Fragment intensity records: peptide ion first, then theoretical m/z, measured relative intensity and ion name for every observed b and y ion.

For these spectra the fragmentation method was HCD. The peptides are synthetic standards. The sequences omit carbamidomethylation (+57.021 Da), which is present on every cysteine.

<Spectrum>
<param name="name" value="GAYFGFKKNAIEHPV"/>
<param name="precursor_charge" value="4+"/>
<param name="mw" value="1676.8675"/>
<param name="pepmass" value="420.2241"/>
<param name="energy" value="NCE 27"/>
<mz>118.086 129.066 215.139 292.129 352.198 413.900 454.253 462.922 481.241 517.277 518.301 540.956 591.835 594.325 620.346 665.362 693.880 779.405 907.500</mz>
<ab>5 19 63 2 5 3 3 36 10 65 11 5 7 5 100 4 54 5 7</ab>
<ion>"y1" "b2" "y2" "b3" "y3" "y11^3" "y8^2" "y12^3" "y4" "y13^3" "y9^2" "y14^3" "y10^2" "y5" "y11^2" "y6" "y12^2" "y7" "y8"</ion>
</Spectrum>

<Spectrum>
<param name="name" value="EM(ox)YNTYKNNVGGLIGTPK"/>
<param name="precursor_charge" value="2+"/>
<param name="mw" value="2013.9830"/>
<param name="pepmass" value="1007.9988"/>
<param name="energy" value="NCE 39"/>
<mz>147.113 244.166 277.085 345.213 402.235 440.149 515.319 655.239 685.424 742.446 841.514 955.557 1069.600 1197.695</mz>
<ab>26 100 21 8 10 3 7 2 3 11 2 5 6 4</ab>
<ion>"y1" "y2" "b2" "y3" "y4" "b3" "y5" "b5" "y7" "y8" "y9" "y10" "y11" "y12"</ion>
</Spectrum>

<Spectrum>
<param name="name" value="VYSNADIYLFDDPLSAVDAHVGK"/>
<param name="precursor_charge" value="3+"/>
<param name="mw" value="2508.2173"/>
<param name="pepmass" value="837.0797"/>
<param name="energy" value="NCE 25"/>
<mz>147.113 204.134 263.139 303.203 350.171 440.262 442.235 464.214 511.299 535.251 547.304 604.817 626.326 650.278 662.331 725.394 735.865 763.362 792.407 796.431 873.938 883.463 926.425 930.481 987.994 996.547 1023.513 1039.510 1080.534 1093.600 1124.050 1205.582 1208.627 1323.654 1470.722</mz>
<ab>13 22 64 14 19 12 9 7 18 19 61 16 37 18 8 28 36 27 37 31 70 64 18 27 46 18 23 14 14 55 100 22 22 25 20</ab>
<ion>"y1" "y2" "b2" "y3" "b3" "y4" "y9^2" "b4" "y5" "b5" "y11^2" "y12^2" "y6" "b6" "y13^2" "y7" "y14^2" "b7" "y15^2" "y8" "y16^2" "y9" "b8" "y17^2" "y18^2" "y10" "y19^2" "b9" "y20^2" "y11" "y21^2" "y22^2" "y12" "y13" "y14"</ion>
</Spectrum>

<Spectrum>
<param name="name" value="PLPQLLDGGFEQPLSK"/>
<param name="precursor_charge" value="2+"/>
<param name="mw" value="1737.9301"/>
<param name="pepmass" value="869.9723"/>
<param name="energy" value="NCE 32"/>
<mz>147.113 211.144 234.145 308.197 347.229 436.255 444.282 549.340 572.340 595.806 662.424 701.383 716.378 764.904 777.451 821.446 848.451 891.493 905.473 962.494 1038.562 1077.521 1167.604 1190.605 1295.663 1303.689 1431.748 1528.801 1641.885</mz>
<ab>7 24 29 2 5 12 100 12 11 1 6 8 2 61 2 3 6 1 8 35 1 40 2 37 6 33 4 15 1</ab>
<ion>"y1" "b2" "y2" "b3" "y3" "b4" "y4" "b5" "y5" "y11^2" "b6" "y6" "y13^2" "y14^2" "b7" "y15^2" "y7" "b9" "y8" "y9" "b10" "y10" "b11" "y11" "b12" "y12" "y13" "y14" "y15"</ion>
</Spectrum>

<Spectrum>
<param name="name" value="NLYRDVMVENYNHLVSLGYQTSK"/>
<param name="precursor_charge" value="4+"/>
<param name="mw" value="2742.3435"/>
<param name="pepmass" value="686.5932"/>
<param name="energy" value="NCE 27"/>
<mz>228.134 335.193 381.201 391.198 446.721 463.251 626.314 662.326 683.336 755.388 761.394 796.420 812.410 824.880 839.413 876.931 877.107 883.452 892.435 926.465 974.473 982.520 991.503 991.986</mz>
<ab>12 7 11 7 8 7 15 27 55 13 48 10 51 11 97 100 12 39 69 60 15 19 19 15</ab>
<ion>"b2" "y3" "b6^2" "b3" "b7^2" "y4" "y5" "b5" "y6" "y13^2" "b6" "y7" "y14^2" "b13^2" "y21^3" "y15^2" "y22^3" "y8" "b7" "y16^2" "b16^2" "y9" "b8" "y17^2"</ion>
</Spectrum>